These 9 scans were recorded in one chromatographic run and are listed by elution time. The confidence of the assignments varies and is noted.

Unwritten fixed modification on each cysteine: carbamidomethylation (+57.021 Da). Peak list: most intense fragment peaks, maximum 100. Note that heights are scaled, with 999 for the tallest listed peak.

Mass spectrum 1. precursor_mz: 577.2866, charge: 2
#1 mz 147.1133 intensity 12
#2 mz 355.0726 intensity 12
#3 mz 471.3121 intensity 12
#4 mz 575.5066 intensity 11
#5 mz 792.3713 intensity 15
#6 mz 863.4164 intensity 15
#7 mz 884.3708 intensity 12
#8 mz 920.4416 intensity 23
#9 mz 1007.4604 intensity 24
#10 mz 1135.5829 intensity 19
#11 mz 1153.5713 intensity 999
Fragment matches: 147.11 -> y1+ | 884.37 -> y8+ | 792.37 -> b6+ | 863.42 -> b7+ | 920.44 -> b8+ | 1007.46 -> b9+ | 1153.57 -> parent+
Best match: LRDEMFAGSK - probable, 90%

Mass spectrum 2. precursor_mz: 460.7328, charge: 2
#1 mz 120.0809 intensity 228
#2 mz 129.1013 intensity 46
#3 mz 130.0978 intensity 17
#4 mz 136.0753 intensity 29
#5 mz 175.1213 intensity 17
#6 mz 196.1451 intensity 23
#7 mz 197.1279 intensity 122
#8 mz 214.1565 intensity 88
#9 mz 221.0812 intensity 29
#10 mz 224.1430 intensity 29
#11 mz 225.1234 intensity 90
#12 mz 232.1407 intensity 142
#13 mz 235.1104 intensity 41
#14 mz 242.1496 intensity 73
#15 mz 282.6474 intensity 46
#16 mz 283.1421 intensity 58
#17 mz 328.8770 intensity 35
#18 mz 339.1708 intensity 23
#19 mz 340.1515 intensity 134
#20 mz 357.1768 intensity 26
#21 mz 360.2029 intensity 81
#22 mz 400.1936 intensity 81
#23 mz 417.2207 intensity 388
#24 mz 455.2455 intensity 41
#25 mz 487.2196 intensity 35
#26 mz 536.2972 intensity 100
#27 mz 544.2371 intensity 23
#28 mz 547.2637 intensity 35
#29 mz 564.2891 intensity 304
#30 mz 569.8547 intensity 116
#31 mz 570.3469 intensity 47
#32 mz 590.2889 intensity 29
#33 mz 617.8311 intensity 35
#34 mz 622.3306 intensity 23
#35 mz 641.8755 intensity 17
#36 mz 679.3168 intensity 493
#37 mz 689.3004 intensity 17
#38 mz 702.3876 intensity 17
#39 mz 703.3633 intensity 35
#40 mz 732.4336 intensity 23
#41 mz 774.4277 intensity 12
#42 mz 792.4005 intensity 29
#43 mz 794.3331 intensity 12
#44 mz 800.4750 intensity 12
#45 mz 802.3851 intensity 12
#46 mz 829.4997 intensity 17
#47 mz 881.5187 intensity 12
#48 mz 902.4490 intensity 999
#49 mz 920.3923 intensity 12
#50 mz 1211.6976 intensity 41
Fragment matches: 175.12 -> y1+ | 232.14 -> y2+ | 360.20 -> y3+ | 417.22 -> y4+ | 564.29 -> y5+ | 282.65 -> y5++ | 679.32 -> y6+ | 792.40 -> y7+ | 242.15 -> b2+ | 357.18 -> b3+ | 400.19 -> y4-NH3+ | 547.26 -> y5-NH3+ | 225.12 -> b2-NH3+ | 340.15 -> b3-NH3+ | 487.22 -> b4-NH3+ | 544.24 -> b5-NH3+ | 214.16 -> a2+ | 120.08 -> immonium F
Best match: QLDFGQGR - confident, 99%

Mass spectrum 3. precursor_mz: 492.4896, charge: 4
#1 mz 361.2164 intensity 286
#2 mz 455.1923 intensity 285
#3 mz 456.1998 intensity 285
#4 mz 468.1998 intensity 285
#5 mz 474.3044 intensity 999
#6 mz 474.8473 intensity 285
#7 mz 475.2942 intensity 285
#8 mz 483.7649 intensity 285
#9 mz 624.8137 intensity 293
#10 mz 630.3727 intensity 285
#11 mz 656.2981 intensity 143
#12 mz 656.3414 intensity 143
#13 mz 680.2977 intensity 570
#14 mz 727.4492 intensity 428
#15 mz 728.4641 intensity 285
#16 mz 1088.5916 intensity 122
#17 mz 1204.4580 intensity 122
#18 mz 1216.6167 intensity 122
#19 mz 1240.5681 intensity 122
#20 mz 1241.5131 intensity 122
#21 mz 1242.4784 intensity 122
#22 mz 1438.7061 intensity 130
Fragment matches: 361.22 -> y3+ | 474.30 -> y4+ | 727.45 -> y7+ | 455.19 -> b9++
Best match: ASTGKDYDAESDPGVLSVR - possible, 60%; alternatively another sequence or form - possible, 40%

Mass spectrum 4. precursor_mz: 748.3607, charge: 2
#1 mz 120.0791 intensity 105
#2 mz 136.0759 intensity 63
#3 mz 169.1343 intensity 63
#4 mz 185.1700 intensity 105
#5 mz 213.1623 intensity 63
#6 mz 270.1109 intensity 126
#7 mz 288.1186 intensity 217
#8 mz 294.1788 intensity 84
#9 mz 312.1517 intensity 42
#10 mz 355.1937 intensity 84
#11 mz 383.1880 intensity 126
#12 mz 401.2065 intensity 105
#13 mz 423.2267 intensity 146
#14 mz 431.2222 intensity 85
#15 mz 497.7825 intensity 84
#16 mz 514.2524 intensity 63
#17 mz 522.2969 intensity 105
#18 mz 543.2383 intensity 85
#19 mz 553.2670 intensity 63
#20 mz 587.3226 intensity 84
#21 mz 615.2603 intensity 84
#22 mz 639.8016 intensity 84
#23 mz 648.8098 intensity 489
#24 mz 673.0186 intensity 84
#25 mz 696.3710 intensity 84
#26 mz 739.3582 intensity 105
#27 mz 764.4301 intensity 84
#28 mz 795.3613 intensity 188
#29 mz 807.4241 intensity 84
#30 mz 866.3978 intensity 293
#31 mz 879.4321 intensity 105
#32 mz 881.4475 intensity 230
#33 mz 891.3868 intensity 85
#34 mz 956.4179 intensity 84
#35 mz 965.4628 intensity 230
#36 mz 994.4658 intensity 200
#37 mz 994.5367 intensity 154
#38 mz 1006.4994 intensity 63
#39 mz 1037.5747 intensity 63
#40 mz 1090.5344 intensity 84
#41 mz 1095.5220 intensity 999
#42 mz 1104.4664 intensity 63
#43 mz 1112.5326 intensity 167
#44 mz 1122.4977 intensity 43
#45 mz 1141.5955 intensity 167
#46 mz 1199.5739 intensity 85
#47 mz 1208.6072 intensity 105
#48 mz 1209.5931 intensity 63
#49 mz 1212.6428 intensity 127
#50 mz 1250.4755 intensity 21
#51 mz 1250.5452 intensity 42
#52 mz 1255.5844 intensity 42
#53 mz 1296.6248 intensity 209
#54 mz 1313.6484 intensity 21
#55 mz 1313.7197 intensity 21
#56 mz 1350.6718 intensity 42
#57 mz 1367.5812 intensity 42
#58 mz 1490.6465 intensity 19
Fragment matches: 294.18 -> y2+ | 423.23 -> y3+ | 522.30 -> y4+ | 764.43 -> y6+ | 879.43 -> y7+ | 994.47 -> y8+ | 1095.52 -> y9+ | 1208.61 -> y10+ | 288.12 -> b3+ | 401.21 -> b4+ | 431.22 -> y7-H2O++ | 270.11 -> b3-H2O+ | 383.19 -> b4-H2O+ | 956.42 -> b9-H2O+ | 739.36 -> parent-H2O++ | 120.08 -> immonium F
Best match: ADTLTDDEIVEFK - confident, 99%

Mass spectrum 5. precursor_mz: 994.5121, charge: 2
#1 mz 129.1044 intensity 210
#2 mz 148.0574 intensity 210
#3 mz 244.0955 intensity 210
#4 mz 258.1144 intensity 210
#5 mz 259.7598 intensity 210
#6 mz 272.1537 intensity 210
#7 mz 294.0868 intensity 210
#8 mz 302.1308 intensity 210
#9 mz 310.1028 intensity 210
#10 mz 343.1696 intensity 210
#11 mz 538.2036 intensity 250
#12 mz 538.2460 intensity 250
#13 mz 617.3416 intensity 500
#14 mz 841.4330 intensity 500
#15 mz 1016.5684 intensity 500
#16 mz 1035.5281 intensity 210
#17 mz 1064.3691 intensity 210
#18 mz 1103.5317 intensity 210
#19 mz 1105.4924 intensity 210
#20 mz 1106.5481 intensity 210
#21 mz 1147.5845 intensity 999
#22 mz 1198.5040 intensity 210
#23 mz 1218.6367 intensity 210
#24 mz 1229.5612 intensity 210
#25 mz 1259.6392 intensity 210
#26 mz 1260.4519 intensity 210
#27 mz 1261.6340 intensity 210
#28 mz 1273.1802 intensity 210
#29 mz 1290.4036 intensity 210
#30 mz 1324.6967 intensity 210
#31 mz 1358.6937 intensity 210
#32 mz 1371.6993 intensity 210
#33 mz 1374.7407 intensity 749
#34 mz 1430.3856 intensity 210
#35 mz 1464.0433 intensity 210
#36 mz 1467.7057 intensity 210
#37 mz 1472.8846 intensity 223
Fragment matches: 617.34 -> y5+ | 1016.57 -> y9+ | 1147.58 -> y10+ | 1374.74 -> y12+ | 841.43 -> b8+ | 1371.70 -> b13+
Best match: AVTENVNLMATNLTNQVR - possible, 60%; alternatively another sequence or form - possible, 40%

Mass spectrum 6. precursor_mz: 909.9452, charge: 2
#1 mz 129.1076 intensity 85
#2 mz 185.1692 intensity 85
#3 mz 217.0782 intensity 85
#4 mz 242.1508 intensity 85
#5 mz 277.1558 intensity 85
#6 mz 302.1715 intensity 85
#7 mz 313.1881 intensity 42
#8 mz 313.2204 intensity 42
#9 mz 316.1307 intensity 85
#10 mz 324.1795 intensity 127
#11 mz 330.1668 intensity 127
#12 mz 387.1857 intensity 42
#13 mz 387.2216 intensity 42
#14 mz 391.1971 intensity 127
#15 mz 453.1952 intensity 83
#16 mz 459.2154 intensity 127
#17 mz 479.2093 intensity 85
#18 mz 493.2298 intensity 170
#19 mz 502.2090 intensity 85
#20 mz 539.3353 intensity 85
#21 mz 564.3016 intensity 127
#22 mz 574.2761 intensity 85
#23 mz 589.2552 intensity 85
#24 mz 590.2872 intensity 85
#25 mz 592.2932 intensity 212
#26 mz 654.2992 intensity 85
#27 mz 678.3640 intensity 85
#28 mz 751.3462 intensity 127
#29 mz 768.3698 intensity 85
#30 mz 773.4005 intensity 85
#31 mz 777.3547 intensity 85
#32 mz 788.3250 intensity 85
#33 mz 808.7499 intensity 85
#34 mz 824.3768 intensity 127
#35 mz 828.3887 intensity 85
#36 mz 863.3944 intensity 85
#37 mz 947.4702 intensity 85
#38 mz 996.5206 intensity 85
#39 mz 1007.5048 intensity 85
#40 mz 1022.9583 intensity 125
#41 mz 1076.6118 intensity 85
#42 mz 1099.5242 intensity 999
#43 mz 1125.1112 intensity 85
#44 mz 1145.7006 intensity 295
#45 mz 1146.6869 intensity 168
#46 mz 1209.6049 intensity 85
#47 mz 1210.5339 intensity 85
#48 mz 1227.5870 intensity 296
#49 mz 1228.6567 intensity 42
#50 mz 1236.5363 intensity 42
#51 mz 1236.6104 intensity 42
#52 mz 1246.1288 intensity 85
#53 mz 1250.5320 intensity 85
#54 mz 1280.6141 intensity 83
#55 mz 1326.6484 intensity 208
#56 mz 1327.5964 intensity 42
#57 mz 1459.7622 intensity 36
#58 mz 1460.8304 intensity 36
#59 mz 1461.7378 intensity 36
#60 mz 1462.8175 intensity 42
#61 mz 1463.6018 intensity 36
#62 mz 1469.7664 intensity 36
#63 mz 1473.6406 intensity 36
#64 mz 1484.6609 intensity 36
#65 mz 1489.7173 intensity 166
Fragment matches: 1099.52 -> y9+ | 1227.59 -> y10+ | 1326.65 -> y11+ | 1489.72 -> y12+ | 217.08 -> b2+ | 330.17 -> b3+ | 493.23 -> b4+ | 592.29 -> b5+ | 479.21 -> y4-NH3+ | 574.28 -> b5-H2O+ | 302.17 -> a3+ | 564.30 -> a5+ | 391.20 -> internal-YVQ
Best match: SEIYVQPYETIDFSK - probable, 90%

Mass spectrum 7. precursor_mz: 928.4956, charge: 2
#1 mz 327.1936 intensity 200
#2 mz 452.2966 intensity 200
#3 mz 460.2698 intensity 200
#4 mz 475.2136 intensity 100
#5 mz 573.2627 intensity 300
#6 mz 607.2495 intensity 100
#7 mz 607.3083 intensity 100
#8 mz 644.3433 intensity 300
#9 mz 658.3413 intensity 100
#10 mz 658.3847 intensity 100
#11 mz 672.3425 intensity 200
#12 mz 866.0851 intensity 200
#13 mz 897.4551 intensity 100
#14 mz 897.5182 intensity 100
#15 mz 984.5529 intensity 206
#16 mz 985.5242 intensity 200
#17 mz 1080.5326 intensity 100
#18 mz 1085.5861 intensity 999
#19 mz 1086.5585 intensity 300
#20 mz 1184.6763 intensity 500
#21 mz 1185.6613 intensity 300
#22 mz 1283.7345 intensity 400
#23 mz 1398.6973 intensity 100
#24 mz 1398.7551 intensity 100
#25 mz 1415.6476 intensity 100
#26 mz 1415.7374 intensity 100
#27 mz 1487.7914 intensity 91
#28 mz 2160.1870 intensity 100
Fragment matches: 460.27 -> y4+ | 984.55 -> y9+ | 1085.59 -> y10+ | 1184.68 -> y11+ | 1283.73 -> y12+ | 1398.76 -> y13+ | 573.26 -> b6+ | 672.34 -> b7+ | 1080.53 -> b11-H2O+ | 644.34 -> a7+
Best match: GGVIMDVVTPEQAVIAEK - probable, 90%

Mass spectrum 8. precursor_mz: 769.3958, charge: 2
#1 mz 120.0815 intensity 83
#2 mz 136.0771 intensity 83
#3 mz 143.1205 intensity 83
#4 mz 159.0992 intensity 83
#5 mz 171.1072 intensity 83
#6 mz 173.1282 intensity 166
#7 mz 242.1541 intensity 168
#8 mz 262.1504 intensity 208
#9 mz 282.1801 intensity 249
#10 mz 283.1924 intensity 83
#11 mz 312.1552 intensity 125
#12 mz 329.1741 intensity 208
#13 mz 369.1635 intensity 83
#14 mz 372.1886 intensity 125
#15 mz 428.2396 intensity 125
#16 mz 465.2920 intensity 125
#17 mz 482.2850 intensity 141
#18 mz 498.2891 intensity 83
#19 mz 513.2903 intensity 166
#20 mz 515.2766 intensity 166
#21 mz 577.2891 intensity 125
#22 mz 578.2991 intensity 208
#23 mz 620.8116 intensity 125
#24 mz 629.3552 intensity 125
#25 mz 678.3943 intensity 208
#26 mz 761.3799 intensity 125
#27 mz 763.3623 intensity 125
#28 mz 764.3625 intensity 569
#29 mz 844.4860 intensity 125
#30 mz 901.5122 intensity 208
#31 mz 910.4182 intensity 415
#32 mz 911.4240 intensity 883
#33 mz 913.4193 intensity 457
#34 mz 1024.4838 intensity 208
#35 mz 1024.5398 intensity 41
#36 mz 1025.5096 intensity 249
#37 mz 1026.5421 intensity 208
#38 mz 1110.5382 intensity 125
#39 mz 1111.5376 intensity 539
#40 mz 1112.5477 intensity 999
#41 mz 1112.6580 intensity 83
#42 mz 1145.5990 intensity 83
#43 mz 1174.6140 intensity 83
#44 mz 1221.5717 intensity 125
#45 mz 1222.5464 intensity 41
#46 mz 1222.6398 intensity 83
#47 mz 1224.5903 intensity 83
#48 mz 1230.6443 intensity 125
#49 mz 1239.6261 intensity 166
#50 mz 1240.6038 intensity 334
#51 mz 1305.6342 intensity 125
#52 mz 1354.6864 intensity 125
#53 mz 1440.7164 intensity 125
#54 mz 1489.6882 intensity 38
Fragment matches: 262.15 -> y2+ | 577.29 -> y5+ | 763.36 -> y7+ | 910.42 -> y8+ | 1110.54 -> y10+ | 428.24 -> b4+ | 515.28 -> b5+ | 1221.57 -> y11-NH3+ | 282.18 -> b3-H2O+ | 120.08 -> immonium F
Best match: VSLQSIFGESLDSR - probable, 90%

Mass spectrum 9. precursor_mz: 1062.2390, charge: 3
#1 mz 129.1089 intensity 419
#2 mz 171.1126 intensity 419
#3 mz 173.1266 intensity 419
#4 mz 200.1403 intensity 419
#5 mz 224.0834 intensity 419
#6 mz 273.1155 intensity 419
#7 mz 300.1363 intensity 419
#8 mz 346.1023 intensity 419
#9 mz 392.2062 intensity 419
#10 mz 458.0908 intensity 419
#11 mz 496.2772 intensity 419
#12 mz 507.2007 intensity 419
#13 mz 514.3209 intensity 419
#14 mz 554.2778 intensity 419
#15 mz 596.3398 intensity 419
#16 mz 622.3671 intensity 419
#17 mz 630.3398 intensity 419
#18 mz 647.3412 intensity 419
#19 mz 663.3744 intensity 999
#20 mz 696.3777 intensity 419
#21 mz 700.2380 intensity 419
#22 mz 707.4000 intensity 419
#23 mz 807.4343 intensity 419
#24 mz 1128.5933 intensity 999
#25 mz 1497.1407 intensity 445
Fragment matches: 663.37 -> y6+ | 496.28 -> y9++ | 514.32 -> b5+ | 1128.59 -> b11+ | 173.13 -> a2+
Best match: LSSLIDALAEDPKNQIWVISGRDQAFLGK - possible, 60%; alternatively another sequence or form - possible, 40%

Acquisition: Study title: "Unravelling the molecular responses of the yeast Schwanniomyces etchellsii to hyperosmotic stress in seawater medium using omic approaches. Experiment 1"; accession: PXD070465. Conditions of this sample: organism: Schwanniomyces etchellsii; strain: CECT 11406; material: yeast cells. Digestion enzyme: trypsin. Measured on TripleTOF 6600+.